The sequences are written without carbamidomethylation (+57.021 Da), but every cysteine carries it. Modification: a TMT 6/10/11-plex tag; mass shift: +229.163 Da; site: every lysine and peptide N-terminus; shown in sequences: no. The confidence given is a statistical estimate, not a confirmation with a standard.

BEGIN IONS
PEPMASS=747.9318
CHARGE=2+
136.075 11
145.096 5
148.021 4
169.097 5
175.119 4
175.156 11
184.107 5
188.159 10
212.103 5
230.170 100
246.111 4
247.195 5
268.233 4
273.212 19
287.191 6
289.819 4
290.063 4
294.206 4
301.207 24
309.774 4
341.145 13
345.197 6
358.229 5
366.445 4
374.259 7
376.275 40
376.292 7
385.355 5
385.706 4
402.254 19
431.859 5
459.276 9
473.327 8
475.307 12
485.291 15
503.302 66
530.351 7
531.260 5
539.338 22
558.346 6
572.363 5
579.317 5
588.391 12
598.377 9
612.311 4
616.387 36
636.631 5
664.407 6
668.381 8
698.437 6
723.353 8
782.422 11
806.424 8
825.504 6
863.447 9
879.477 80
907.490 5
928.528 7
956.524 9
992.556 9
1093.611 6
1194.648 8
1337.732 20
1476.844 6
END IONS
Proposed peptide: ATTLPNEYK [0.99]
Modifications: only the fixed ones
Chemical formula: C62[13C]8H113N13[15N]2O20
Intensity explained: 70%
Bond coverage: 8 of 8
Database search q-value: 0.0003
Protein match: Ral GTPase-activating protein subunit alpha-2 (Ralgapa2, A3KGS3)
Protein positions: 1000-1008
Protein's organism: Mus musculus
Measured neutral mass: 1493.849 Da
Order not shown by the fragments: none
Matched peaks: 230.17 tag ion | 879.48 y5 | 503.30 b3 | 376.28 y1 | 616.39 b4 | 301.21 b1 | 539.34 y2 | 402.25 b2 | 273.21 a1 | 485.29 b3-H2O | 341.15 PNE internal | 475.31 a3 | 588.39 a4 | 782.42 y4 | 136.08 imm(Y) | 956.52 b7 | 598.38 b4-H2O | 992.56 y6 | 668.38 y3 | 1194.65 y8 | 928.53 a7 | 374.26 a2 | 1093.61 y7 | 212.10 PN internal | 184.11 PN-CO internal

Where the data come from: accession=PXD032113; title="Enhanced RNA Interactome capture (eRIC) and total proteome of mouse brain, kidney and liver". Sampled organism(s): Mus musculus. Experimental condition: strain: C57BL/6J; genotype: wild type. Digestion: trypsin. Acquired on Orbitrap Fusion Lumos.